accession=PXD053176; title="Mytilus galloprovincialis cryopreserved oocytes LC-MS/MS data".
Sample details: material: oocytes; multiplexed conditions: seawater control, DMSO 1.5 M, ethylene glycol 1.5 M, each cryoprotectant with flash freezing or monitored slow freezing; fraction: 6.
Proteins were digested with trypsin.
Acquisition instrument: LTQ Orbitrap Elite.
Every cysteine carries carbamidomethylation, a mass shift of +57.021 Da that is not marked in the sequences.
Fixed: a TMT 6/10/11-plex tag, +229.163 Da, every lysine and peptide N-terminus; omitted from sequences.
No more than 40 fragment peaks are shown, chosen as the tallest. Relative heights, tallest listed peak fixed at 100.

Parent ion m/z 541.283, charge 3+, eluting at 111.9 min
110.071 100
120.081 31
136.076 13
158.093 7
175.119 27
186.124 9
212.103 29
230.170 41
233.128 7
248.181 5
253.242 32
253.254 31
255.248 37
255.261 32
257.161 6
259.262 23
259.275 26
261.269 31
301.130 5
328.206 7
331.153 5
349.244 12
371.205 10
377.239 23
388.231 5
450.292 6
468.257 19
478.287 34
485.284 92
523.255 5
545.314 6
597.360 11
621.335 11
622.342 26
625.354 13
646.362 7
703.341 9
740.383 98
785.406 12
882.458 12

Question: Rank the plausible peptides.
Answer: FTFDPYHPNVR
P(correct): 99%

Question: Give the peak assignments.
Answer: y1 at 175.12 | y3 at 388.23 | y4 at 485.28 | y5 at 622.34 | y6 at 785.41 | y7 at 882.46 | b1 at 377.24 | b2 at 478.29 | b3 at 625.35 | b4 at 740.38 | y1-NH3 at 158.09 | y2-NH3 at 257.16 | y3-NH3 at 371.21 | y4-NH3 at 468.26 | a1 at 349.24 | a2 at 450.29 | a3 at 597.36 | int. PN at 212.10 | int. YH at 301.13 | imm H at 110.07 | imm F at 120.08 | imm Y at 136.08 | whole tag at 230.17

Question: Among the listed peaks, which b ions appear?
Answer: b1, b2, b3 and b4.